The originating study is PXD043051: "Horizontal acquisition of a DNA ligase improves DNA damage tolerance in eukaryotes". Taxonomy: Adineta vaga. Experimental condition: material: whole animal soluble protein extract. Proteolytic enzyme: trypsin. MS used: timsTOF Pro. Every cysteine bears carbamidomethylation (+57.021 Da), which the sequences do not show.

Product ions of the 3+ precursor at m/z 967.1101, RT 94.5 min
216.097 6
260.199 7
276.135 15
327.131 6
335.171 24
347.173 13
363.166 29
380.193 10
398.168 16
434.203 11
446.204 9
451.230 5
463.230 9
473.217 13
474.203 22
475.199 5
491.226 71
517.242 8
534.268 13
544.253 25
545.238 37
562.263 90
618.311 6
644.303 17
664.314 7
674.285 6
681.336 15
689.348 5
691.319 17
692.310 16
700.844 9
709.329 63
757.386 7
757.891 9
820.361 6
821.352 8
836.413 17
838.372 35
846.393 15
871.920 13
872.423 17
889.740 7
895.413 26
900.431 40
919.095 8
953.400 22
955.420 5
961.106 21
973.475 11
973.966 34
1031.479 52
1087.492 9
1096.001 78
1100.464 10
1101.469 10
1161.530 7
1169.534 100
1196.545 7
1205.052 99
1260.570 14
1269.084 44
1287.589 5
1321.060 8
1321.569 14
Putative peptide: not identified